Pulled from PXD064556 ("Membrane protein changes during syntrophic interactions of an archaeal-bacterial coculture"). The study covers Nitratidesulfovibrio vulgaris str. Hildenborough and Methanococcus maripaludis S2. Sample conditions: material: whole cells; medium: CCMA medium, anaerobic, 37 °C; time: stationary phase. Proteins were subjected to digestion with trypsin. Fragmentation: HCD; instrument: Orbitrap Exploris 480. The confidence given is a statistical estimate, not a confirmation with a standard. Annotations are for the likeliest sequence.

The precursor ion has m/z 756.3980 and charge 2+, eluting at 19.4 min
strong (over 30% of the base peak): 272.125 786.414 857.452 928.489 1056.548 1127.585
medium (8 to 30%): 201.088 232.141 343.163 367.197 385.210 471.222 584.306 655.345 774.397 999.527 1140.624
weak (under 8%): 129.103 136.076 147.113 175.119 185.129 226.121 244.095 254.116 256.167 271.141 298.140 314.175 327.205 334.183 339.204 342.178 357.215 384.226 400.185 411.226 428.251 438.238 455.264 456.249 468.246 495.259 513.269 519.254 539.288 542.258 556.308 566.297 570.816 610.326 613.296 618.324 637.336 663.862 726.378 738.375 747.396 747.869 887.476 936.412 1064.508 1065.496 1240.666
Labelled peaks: 175.119 is y1, 232.141 is y2, 519.254 is y5, 618.324 is y6, 786.414 is y8, 857.452 is y9, 928.489 is y10, 999.527 is y11, 1056.548 is y12, 1127.585 is y13, 1240.666 is y14, 201.088 is b2, 272.125 is b3, 385.210 is b4, 456.249 is b5, 513.269 is b6, 584.306 is b7, 655.345 is b8, 726.378 is b9, 254.116 is b3-H2O, 367.197 is b4-H2O, 438.238 is b5-H2O, 495.259 is b6-H2O, 566.297 is b7-H2O, 637.336 is b8-H2O, 357.215 is a4, 428.251 is a5, 556.308 is a7, 747.396 is precursor-H2O^2+, 185.129 is int. AL, 244.095 is int. ADG, 256.167 is int. AAL, 271.141 is int. AGAA, 327.205 is int. AALA, 339.204 is int. APAV
Top candidate: EAALAGAAAPAVTADGR
Assignment confidence: 99%
Alternative assignments: none
Calculated monoisotopic mass: 1510.7740 Da; Precursor error: +4.9 ppm; Explained intensity: 80%; Bond coverage: 12 of 16; Protein match: Multiphosphoryl transfer protein, putative (DVU_0981, Q72DE8); Location: 535-551; Species: Nitratidesulfovibrio vulgaris; Observed mass: 1510.781 Da